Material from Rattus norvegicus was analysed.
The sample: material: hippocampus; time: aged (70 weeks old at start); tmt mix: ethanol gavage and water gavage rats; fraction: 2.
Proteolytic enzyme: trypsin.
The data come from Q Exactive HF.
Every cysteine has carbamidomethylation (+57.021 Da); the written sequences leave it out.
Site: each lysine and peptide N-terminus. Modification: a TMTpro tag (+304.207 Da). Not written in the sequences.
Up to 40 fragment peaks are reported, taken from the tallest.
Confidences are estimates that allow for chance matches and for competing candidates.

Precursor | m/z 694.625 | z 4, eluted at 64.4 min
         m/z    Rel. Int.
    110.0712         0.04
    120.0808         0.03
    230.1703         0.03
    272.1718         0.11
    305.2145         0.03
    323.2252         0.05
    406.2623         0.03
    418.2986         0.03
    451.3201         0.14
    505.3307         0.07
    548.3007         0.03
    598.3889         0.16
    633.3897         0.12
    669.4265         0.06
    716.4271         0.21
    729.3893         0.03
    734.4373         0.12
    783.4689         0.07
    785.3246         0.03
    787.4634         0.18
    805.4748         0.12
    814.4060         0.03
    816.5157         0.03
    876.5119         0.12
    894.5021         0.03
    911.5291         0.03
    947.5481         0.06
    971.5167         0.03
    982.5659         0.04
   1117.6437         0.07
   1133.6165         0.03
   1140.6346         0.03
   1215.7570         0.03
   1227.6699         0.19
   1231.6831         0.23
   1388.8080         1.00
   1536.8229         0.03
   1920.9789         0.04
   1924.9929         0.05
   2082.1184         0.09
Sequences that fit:
1) TVQTAAAN[Deamidated]AASTAATSAAQNAFK (95%)
Chemical formula: C106[13C]14H197N29[15N]4O41
Share of listed intensity explained: 43%
Bonds covered: 15 of 22
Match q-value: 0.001
Observed mass: 2774.471 Da
Stretches of unproven order: N8-A9, A10-T15, S16-A17
Assigned peaks:
Imm-F	120.08
cleaved tag	305.21
b1	406.26
y1	451.32
b2	505.33
y2	598.39
b3	633.39
y3	669.43
b4-H2O	716.43
b4	734.44
y4	783.47
b5-H2O	787.46
b5	805.47
b6	876.51
y5-NH3	894.50
y5	911.53
b7	947.55
y6	982.57
b9	1133.62
y8	1140.63